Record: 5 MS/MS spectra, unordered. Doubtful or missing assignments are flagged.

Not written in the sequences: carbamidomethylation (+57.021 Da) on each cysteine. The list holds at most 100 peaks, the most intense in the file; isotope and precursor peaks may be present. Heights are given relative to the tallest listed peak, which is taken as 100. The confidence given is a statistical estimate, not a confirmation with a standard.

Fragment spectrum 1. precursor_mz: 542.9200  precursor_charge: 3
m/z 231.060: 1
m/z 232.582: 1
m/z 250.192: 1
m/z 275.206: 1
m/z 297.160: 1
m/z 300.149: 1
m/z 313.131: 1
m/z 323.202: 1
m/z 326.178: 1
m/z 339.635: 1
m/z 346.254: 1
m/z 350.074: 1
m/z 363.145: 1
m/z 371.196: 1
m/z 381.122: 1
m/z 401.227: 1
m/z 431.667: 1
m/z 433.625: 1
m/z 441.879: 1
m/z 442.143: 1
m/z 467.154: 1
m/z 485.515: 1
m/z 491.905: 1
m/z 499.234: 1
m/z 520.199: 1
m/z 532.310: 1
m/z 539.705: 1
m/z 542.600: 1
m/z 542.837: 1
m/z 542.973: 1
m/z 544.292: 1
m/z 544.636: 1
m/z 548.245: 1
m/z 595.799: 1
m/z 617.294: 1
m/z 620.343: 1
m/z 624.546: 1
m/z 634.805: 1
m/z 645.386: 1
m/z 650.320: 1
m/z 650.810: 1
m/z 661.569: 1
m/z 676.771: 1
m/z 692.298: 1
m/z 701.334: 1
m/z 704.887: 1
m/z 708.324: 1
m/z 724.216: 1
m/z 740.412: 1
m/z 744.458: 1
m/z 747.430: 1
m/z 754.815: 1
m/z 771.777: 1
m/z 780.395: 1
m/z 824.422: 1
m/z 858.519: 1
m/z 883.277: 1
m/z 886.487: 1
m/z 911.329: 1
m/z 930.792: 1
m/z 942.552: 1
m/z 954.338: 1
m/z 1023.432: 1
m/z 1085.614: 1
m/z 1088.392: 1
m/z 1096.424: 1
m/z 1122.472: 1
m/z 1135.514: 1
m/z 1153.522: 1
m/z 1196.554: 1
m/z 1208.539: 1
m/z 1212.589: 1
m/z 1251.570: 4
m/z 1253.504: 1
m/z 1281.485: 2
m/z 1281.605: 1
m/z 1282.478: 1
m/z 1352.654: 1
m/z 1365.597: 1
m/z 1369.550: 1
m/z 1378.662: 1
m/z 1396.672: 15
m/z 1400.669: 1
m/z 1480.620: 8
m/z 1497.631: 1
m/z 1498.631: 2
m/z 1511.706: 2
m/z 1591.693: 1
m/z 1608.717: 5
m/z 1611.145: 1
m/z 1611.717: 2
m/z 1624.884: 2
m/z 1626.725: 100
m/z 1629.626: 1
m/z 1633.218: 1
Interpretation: unassigned

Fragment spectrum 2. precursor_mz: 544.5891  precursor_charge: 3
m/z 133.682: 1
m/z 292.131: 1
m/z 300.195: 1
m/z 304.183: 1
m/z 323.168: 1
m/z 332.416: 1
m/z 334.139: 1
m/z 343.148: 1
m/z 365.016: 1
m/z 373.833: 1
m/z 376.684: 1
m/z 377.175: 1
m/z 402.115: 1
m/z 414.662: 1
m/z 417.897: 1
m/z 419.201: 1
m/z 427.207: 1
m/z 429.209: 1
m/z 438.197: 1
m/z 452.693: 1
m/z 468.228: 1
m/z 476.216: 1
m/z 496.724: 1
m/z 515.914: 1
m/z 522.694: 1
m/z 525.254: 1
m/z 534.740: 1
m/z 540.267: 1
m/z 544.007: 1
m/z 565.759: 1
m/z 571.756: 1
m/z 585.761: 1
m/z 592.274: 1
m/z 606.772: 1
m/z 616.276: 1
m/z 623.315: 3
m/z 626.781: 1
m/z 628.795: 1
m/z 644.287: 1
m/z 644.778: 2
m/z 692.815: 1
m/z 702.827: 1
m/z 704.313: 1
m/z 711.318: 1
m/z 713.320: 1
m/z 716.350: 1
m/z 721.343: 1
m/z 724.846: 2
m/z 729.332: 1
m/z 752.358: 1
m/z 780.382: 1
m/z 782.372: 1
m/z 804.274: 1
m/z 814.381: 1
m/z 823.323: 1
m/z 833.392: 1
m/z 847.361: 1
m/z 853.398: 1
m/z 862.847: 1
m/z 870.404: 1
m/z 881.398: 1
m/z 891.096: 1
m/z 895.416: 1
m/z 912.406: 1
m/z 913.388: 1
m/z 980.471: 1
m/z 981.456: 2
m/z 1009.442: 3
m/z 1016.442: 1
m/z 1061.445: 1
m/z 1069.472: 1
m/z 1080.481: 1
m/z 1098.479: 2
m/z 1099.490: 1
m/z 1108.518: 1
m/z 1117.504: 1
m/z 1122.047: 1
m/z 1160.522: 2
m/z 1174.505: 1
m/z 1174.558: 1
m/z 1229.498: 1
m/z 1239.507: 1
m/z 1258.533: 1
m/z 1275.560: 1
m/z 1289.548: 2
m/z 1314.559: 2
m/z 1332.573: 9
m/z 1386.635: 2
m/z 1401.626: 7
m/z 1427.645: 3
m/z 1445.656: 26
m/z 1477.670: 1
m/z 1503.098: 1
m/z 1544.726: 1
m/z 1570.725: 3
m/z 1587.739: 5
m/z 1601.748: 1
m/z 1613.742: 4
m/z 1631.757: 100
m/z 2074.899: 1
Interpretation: SVLGDVGITEVFSDR + a calcium ion in place of two protons (+37.947 Da) (site open) [low, 40%]; else other [low, 60%]
Fragment ions:
* 1631.757 = precursor
* 1445.656 = y13
* 1332.573 = y12
* 1009.442 = b10
* 623.315 = y5
* 1427.645 = y13-H2O
* 1314.559 = y12-H2O
* 981.456 = a10
* 1275.560 = y11
* 1108.518 = b11
* 1258.533 = y11-NH3
* 752.358 = y6
* 1544.726 = y14
* 377.175 = y3
* 427.207 = y7++
* 376.684 = y6++
* 853.398 = y7

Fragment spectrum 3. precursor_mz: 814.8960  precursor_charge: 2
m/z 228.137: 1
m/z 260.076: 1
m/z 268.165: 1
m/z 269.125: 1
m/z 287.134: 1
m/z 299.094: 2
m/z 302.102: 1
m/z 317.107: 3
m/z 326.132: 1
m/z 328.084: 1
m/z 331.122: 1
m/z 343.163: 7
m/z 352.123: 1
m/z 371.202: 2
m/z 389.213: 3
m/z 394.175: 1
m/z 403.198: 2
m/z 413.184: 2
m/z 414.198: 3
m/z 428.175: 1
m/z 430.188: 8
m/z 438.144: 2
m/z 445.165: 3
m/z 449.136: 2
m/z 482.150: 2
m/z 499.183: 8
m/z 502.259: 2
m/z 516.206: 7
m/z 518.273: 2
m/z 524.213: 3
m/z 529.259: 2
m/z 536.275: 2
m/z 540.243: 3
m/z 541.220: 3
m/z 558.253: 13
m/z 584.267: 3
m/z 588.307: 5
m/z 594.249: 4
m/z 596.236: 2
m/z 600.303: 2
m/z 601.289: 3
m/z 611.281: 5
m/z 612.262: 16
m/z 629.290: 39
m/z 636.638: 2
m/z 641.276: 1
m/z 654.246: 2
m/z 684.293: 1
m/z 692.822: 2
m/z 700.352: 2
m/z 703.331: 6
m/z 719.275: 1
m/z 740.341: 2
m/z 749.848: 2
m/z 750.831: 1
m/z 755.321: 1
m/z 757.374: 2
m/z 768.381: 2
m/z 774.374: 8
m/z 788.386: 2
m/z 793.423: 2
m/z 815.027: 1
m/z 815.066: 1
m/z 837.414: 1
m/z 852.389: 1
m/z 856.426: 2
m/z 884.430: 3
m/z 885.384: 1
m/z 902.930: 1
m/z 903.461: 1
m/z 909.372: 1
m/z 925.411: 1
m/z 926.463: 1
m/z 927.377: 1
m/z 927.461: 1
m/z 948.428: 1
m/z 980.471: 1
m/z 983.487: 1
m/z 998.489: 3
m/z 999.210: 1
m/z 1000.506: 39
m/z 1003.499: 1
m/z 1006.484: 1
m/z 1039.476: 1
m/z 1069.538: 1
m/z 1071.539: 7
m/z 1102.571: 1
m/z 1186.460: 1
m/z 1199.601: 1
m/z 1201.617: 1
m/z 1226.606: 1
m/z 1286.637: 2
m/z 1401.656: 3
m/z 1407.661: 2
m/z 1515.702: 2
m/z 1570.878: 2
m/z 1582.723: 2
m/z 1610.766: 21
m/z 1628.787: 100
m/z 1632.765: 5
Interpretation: not identified

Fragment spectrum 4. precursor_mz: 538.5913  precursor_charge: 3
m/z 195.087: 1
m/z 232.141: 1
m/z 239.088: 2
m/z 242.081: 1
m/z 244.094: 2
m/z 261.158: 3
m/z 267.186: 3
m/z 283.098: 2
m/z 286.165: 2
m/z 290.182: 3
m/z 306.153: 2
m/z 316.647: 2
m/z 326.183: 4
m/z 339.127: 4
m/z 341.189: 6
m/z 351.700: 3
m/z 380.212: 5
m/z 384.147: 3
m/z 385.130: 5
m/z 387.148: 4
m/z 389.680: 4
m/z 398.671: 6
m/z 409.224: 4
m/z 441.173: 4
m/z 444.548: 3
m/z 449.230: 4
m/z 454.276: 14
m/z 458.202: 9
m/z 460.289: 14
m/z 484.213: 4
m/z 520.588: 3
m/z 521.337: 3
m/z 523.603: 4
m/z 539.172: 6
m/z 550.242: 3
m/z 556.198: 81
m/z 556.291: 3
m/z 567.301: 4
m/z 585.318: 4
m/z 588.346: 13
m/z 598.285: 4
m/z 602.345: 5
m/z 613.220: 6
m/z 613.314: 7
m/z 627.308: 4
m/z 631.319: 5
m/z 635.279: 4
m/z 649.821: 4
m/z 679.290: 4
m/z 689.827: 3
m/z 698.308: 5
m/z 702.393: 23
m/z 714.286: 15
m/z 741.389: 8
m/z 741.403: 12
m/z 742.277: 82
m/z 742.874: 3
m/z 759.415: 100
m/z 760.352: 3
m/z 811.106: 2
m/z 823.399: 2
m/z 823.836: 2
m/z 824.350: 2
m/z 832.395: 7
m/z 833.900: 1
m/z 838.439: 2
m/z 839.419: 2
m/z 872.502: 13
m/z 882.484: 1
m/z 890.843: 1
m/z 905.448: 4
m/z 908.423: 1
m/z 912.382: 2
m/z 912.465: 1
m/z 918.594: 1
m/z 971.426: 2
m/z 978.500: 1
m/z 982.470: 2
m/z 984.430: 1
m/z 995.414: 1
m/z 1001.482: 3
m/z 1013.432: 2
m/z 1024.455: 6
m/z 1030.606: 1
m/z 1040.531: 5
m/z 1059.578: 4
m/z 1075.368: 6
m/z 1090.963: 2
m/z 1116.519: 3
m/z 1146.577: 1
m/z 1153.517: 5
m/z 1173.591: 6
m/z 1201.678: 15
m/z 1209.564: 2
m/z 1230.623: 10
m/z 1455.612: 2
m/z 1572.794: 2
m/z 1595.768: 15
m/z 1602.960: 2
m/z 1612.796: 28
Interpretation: QGD(-h2o)TGDWIGTFLGHK [low, 40%]; else QGDT(-h2o)GDWIGTFLGHK [low, 40%]; else other [very low, 20%]
The fragments leave the site open.
Fragment ions for the leading candidate:
* 759.415 = y7
* 742.277 = b7
* 556.198 = b6
* 702.393 = y6
* 714.286 = a7
* 454.276 = y4
* 872.502 = y8
* 741.403 = y7-H2O
* 1230.623 = y11
* 341.189 = y3
* 1173.591 = y10
* 380.212 = y7++
* 441.173 = b5
* 261.158 = internal-FL
* 351.700 = y6++
* 384.147 = b4
* 283.098 = b3
* 912.382 = b9
* 1013.432 = b10
* 195.087 = internal-GH
* 995.414 = b10-H2O

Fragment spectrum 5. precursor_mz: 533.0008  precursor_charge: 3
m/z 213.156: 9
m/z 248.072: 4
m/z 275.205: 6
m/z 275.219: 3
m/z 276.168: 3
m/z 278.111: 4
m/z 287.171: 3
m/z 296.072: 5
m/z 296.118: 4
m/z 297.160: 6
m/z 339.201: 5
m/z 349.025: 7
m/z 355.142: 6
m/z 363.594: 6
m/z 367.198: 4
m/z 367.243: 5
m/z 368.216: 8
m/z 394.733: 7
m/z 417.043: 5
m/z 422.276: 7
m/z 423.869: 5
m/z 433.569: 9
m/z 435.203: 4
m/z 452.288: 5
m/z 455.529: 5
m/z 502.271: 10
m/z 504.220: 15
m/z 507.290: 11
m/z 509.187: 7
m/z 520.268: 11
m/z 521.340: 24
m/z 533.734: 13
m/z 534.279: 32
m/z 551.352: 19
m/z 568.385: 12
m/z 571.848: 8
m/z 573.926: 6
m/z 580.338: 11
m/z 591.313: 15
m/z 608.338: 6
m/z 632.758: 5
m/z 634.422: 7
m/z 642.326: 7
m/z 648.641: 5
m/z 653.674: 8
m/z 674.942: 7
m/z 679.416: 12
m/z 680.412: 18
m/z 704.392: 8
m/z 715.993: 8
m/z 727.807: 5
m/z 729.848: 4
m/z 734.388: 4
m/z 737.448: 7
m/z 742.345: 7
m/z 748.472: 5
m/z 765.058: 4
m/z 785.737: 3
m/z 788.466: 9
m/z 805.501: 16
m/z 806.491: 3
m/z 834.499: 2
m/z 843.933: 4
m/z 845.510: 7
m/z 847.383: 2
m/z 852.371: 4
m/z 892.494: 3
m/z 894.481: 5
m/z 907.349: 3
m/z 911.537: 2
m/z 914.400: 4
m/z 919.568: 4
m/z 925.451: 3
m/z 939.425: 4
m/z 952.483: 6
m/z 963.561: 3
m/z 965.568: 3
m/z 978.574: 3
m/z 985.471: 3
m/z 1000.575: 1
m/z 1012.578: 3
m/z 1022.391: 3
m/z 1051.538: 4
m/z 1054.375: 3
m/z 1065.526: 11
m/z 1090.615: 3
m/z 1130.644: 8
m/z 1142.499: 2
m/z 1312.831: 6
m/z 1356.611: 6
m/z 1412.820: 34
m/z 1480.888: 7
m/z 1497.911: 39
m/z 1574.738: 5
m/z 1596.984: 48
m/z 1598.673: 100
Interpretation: VIS(-h2o)GVLQLGNIVFKK [moderate, 80%]; else other [very low, 20%]
Fragment ions:
* 1596.984 = precursor
* 1497.911 = y14
* 521.340 = y4
* 551.352 = b6
* 805.501 = y7
* 679.416 = b7
* 213.156 = b2
* 788.466 = y7-NH3
* 571.848 = y10-NH3++
* 422.276 = y3
* 634.422 = y5
* 1480.888 = y14-NH3
* 394.733 = y7-NH3++
* 275.205 = y2
* 748.472 = y6
* 339.201 = b4
* 963.561 = b10

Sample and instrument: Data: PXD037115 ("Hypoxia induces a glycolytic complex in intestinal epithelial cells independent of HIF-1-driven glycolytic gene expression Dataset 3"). Species sampled: Homo sapiens. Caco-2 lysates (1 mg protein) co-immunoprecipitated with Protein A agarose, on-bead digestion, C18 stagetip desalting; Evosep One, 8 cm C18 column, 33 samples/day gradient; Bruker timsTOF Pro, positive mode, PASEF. Proteolytic enzyme: trypsin. Where isotope peaks gave a fragment's charge, it was converted to its singly charged m/z.